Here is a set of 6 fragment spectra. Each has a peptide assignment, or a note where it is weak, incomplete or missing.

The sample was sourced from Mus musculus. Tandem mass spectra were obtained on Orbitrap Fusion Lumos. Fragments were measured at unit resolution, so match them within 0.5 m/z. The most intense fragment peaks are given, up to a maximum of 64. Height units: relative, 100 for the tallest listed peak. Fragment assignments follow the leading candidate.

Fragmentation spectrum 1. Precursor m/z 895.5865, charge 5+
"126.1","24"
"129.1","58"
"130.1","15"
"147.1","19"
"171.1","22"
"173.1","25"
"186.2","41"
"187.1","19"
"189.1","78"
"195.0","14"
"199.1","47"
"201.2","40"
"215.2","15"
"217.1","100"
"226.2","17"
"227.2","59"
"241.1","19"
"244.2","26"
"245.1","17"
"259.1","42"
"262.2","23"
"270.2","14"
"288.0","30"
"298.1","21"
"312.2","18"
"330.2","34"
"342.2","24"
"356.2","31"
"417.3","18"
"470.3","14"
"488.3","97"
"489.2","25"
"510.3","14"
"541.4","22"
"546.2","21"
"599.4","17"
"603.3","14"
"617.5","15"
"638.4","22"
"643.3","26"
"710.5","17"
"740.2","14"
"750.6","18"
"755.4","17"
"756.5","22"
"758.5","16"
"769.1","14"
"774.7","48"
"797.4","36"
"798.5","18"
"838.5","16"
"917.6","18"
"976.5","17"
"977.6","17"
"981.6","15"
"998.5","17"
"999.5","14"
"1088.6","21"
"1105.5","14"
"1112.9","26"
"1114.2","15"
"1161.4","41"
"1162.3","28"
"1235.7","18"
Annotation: no ion series assigned
Matches: no reliable match

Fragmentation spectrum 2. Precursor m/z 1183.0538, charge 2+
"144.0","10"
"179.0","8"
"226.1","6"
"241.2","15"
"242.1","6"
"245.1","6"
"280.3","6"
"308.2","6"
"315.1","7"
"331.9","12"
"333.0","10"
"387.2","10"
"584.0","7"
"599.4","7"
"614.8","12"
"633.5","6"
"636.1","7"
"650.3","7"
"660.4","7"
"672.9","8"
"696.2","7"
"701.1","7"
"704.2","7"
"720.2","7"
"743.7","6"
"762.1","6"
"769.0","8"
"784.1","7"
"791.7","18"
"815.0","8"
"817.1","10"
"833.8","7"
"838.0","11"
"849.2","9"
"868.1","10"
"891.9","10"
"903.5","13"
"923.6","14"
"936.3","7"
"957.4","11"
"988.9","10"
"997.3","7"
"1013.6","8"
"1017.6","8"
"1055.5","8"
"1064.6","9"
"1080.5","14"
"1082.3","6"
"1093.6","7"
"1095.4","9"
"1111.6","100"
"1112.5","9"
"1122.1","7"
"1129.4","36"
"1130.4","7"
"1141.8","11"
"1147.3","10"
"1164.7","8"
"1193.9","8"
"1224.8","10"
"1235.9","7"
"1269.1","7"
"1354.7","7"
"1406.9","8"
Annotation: no ion series assigned
Matches: unidentified

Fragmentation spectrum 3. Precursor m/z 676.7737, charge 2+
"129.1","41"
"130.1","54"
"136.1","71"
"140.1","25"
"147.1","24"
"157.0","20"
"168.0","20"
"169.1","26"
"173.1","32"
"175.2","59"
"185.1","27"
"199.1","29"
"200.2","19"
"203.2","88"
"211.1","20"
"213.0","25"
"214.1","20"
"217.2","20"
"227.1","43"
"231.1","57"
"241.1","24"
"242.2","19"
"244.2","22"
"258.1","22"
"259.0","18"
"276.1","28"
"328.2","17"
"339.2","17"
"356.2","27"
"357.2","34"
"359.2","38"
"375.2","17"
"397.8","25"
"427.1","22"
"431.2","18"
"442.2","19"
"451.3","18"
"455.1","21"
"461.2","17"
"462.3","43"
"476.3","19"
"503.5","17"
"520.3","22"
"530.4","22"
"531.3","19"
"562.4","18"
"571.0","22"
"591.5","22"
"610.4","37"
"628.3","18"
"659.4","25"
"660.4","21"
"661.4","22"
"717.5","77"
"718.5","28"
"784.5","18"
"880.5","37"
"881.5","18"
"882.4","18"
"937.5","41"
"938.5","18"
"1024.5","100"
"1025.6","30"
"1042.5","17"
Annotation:
175.2	y1 +R
462.3	y4 +SSL
591.5	y5 +E
231.1	b2 +TE
717.5	y7-H3PO4
359.2	y7-H3PO4++
937.5	y9-H3PO4
1024.5	y10-H3PO4
213.0	b2-H2O
520.3	b5-H2O
203.2	a2
357.2	b4-H2O or y3-H2O
375.2	b4 or y3
880.5	y8-H3PO4 or b9-H3PO4
136.1	imm. Y
718.5	y7-H3PO4 isotope
938.5	y9-H3PO4 isotope
1025.6	y10-H3PO4 isotope
Matches:
1. TESGYGS[+79.9663]ESSLR | 0.95

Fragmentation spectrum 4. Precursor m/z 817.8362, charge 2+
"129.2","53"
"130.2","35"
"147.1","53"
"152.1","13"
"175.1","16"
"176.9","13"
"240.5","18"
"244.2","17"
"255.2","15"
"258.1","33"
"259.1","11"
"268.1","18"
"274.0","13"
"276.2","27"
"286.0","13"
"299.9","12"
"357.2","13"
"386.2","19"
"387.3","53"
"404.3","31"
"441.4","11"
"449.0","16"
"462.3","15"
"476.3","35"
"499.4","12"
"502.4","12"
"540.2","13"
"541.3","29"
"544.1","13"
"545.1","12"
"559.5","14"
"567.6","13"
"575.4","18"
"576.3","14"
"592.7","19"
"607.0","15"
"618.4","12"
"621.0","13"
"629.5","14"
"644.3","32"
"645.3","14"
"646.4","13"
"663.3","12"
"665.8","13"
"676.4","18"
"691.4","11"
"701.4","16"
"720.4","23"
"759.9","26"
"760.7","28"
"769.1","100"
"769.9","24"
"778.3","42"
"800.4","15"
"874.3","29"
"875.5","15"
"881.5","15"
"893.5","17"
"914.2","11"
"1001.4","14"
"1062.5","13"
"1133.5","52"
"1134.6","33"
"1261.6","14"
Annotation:
147.1	y1 +K
276.2	y2 +E
404.3	y3 +Q
663.3	y6 +GSD
893.5	y8 +TE
476.3	b4
575.4	b5 +V
129.2	y1-H2O
644.3	b6-H3PO4
1133.5	b11-H3PO4
1261.6	b12-H3PO4
769.1	precursor-H3PO4++
645.3	b6-H3PO4 isotope
1134.6	b11-H3PO4 isotope
Matches:
1. GFDRVS[+79.9663]TEGSDQEK | 0.85
2. GFDRVST[+79.9663]EGSDQEK | 0.10

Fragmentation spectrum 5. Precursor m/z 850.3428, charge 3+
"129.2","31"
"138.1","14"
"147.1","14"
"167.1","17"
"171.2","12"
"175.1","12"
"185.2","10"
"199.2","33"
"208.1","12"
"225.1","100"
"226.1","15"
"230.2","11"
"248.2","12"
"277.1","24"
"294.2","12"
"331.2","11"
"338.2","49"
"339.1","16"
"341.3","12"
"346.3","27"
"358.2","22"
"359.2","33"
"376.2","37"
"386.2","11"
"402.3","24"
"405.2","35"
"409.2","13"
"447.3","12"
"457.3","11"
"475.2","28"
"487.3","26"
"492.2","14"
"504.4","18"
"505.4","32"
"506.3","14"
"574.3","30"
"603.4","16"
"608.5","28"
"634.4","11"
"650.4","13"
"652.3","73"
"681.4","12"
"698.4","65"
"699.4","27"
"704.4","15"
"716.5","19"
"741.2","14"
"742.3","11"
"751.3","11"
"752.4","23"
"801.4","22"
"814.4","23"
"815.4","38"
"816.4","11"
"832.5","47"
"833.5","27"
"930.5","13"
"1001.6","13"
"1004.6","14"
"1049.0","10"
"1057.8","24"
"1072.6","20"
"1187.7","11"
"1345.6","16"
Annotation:
175.1	y1 +R
402.3	y3 +LN
574.3	y5 +GD
603.4	y12++
225.1	b2 +SH
338.2	b3 +L
409.2	b4 +A
801.4	b15++
930.5	y9-H2O
1001.6	y10-H2O
1072.6	y11-H2O
1345.6	y14-H3PO4
832.5	y16-H2O++
1057.8	y21-H3PO4++
681.4	b13-H3PO4++
752.4	b15-H3PO4++
815.4	y8-H2O or y23-H2O+++
Matches:
1. SHLAEDSQTHS[+79.9663]ADAADGSDGDLNR | 0.45
2. SHLAEDS[+79.9663]QTHSADAADGSDGDLNR | 0.30
3. SHLAEDSQT[+79.9663]HSADAADGSDGDLNR | 0.15
4. SHLAEDSQTHSADAADGS[+79.9663]DGDLNR | 0.05

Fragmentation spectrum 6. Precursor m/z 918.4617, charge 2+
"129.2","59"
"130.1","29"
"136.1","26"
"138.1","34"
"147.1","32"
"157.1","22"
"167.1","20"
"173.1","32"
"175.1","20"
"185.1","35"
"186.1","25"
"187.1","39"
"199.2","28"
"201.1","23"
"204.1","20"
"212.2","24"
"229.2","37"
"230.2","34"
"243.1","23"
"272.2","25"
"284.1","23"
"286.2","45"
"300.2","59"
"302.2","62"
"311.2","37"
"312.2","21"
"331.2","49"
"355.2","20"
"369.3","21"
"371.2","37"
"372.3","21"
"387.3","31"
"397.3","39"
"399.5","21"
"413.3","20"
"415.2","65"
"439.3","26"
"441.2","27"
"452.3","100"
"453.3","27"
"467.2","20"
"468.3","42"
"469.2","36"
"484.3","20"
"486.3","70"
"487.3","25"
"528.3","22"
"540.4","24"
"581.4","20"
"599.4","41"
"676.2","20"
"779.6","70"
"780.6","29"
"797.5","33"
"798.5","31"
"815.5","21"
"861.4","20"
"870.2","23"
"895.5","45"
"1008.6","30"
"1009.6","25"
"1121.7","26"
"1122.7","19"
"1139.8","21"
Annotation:
147.1	y1 +K
331.2	y3 +PS
895.5	y8
229.2	b2 +LD
286.2	b3 +G
415.2	b4 +E
528.3	b5 +L
599.4	b6 +A
129.2	y1-H2O
797.5	y8-H3PO4
399.5	y8-H3PO4++
1139.8	y11-H3PO4
212.2	b2-NH3
397.3	b4-H2O
581.4	b6-H2O
201.1	a2
Matches:
1. LDGELAITKPNVSS[+79.9663]PSK | 0.85
2. LDGELAITKPNVS[+79.9663]SPSK | 0.10